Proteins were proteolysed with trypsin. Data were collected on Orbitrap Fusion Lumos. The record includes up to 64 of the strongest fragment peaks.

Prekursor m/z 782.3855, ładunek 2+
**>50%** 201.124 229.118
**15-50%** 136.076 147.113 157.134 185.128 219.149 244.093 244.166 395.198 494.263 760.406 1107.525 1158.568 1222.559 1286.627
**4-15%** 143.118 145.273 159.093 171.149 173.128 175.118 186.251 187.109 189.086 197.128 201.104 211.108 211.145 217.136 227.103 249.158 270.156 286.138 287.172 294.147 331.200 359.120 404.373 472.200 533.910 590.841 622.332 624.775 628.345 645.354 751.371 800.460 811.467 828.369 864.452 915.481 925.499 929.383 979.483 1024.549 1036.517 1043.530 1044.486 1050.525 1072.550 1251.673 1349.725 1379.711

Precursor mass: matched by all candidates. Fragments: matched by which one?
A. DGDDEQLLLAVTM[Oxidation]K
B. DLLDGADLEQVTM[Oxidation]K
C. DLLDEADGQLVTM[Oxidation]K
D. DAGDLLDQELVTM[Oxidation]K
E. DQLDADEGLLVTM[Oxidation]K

The answer is B, DLLDGADLEQVTM[Oxidation]K.

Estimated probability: 99%
Explained peaks: 147.113 (y1), 201.124 (a2), 211.108 (b2-H2O), 229.118 (b2), 244.093 (int DGA), 286.138 (int LDG), 294.147 (y2), 331.200 (y3-CH4SO), 359.120 (int DGAD), 395.198 (y3), 494.263 (y4), 622.332 (y5), 751.371 (y6), 864.452 (y7), 915.481 (y8-CH4SO), 979.483 (y8), 1050.525 (y9), 1107.525 (y10), 1158.568 (y11-CH4SO), 1222.559 (y11)